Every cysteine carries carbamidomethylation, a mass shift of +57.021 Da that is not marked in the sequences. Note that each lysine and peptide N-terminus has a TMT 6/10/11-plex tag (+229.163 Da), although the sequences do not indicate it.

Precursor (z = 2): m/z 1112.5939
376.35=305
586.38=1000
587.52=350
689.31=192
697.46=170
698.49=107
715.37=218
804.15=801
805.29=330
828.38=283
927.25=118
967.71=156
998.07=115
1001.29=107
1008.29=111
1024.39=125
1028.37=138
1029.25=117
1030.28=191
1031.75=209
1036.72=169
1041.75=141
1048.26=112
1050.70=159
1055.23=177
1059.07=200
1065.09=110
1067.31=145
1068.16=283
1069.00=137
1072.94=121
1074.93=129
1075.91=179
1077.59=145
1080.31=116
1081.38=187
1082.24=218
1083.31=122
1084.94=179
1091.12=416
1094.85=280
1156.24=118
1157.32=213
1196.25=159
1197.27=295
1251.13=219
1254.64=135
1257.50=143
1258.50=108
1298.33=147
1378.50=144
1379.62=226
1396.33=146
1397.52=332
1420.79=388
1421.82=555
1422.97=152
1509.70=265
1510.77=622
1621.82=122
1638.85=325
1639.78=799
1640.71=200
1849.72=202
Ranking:
  SEGGEDYTGATVIEPLK - 99%
Calculated monoisotopic mass: 2223.1676 Da
Explained intensity: 34%
Bond coverage: 7 of 16
Neutral mass: 2223.173 Da
Stretches of unproven order: S1-E5, T8-V12, P15-L16
Peak labels: y3 586.38 | b6 804.15 | y11 1420.79 | y3 13C 587.52 | b6 13C 805.29 | b14 1638.85 | y1 376.35 | y5 828.38 | b13 1509.70 | y4 715.37 | b5 689.31 | y4-H2O 697.46 | b12-H2O 1378.50 | y10 1257.50 | y10 13C 1258.50

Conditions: Taxonomy: Homo sapiens. Sample details: run type: fraction series; material: hiPSC-derived pancreatic endocrine cells and adult pancreatic islets (mixed in TMT pool); extract: basic pH reversed-phase peptide fraction. enzyme=trypsin. Instrument: Orbitrap Fusion, CID. Fragment masses are of low resolution, good to about 0.5 m/z.